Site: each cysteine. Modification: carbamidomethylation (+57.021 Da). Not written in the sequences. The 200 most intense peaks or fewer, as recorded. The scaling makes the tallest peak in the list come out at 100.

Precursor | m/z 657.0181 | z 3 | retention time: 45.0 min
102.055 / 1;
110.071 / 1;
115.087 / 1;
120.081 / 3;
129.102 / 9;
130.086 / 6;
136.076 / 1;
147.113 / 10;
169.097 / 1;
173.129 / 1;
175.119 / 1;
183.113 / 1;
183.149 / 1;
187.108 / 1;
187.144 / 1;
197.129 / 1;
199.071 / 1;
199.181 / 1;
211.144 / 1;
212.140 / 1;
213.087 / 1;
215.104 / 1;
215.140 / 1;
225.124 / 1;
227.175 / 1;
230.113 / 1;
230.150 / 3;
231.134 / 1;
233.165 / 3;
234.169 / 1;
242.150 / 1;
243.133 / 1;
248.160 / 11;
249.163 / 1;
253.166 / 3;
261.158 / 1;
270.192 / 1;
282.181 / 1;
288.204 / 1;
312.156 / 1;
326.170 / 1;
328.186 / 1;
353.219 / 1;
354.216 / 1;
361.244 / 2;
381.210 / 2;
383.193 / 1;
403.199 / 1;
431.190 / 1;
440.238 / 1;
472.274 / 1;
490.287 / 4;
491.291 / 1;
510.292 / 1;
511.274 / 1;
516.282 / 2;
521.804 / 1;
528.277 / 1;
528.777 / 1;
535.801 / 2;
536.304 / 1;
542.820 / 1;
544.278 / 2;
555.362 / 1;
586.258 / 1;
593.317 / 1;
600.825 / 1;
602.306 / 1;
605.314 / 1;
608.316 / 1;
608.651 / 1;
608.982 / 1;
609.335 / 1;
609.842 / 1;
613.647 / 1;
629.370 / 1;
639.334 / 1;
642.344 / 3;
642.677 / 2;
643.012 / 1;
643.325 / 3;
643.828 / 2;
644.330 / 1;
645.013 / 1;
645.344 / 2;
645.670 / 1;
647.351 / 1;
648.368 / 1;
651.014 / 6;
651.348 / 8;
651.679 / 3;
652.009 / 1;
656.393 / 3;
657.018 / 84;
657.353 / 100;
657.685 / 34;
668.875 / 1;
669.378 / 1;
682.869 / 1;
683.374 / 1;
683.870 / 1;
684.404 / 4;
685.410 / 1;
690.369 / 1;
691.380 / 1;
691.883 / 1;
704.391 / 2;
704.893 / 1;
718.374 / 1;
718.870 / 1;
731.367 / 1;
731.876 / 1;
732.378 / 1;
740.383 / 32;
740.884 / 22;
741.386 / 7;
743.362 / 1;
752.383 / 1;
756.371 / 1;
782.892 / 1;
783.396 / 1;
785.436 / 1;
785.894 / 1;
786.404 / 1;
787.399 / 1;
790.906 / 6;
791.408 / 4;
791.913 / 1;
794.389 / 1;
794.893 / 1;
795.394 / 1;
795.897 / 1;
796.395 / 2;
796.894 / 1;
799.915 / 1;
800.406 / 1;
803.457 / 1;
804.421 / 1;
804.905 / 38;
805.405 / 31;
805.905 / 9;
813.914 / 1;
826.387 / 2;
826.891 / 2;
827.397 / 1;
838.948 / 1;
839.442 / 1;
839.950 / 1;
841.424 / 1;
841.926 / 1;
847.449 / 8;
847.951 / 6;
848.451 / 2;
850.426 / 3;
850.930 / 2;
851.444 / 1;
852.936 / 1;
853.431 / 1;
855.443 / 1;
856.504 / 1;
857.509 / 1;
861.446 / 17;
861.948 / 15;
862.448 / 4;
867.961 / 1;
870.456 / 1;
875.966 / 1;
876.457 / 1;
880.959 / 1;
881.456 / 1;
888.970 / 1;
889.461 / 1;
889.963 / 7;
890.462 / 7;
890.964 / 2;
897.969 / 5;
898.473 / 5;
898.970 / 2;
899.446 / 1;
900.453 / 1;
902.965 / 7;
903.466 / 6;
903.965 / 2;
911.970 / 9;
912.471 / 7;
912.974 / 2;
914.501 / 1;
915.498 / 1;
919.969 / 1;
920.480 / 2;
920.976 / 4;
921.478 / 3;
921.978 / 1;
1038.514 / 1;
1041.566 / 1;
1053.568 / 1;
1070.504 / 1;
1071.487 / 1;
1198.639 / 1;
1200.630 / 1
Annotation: immonium E 102.06, immonium F 120.08, y1-H2O 129.10, y1-NH3 130.09, y1 147.11, internal TL-CO 187.14, internal TL-H2O 197.13, internal TL 215.14, internal EL-H2O 225.12, y2-H2O 230.15, y2-NH3 231.13, internal EL 243.13, y2 248.16, y2 M+1 249.16, b2-NH3 253.17, b2 270.19, b3-NH3 354.22, y3 361.24, y4-H2O 472.27, y4 490.29, y4 M+1 491.29, y8++ 528.28, y8++ M+1 528.78, b9++ 535.80, b9++ M+1 536.30, b5 555.36, b10-NH3++ 600.83, y5 605.31, b10++ 609.34, b10++ M+1 609.84, y10++ 643.33, y10++ M+1 643.83, y10++ M+2 644.33, precursor-H2O+++ 651.01, precursor-NH3+++ 651.35, precursor-NH3+++ M+1 651.68, precursor-NH3+++ M+2 652.01, precursor+++ 657.02, precursor+++ M+1 657.35, precursor+++ M+2 657.69, b11++ 682.87, b11++ M+1 683.37, b11++ M+2 683.87, b6 684.40, b6 M+1 685.41, b12-NH3++ 731.88, b12-NH3++ M+1 732.38, b12++ 740.38, b12++ M+1 740.88, b12++ M+2 741.39, y12++ 743.36, y6 752.38, y13-H2O++ 790.91, y13-H2O++ M+1 791.41, y13-H2O++ M+2 791.91, b13-H2O++ 795.90, b13-NH3++ 796.40, b13-NH3++ M+1 796.89, b13++ 804.91, b13++ M+1 805.41, b13++ M+2 805.91, y14-H2O++ 841.42, y14-H2O++ M+1 841.93, y14++ 850.43, y14++ M+1 850.93, b14-NH3++ 852.94, b14-NH3++ M+1 853.43, b14++ 861.45, b14++ M+1 861.95, b14++ M+2 862.45, y7 899.45, y7 M+1 900.45, b15-H2O++ 902.97, b15-H2O++ M+1 903.47, b15-H2O++ M+2 903.97, b15++ 911.97, b15++ M+1 912.47, b15++ M+2 912.97, b8 914.50, b8 M+1 915.50, y15-NH3++ 919.97, b9-NH3 1053.57, b10-NH3 1200.63
Candidate peptides:
1) IRTLAETERFFDELTK, probability 99%
Modifications: none
Chemical formula: C88H141N23O28
Precursor mass error: +0.4 ppm
Share of listed intensity explained: 80%
Cleavages seen: 12 of 15
Precursor neutral mass: 1968.032 Da
Order not shown by the fragments: I1-R2, T3-L4, T7-E8

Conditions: Sample details: run type: standard. Fragmentation: HCD. Material: synthetic peptides.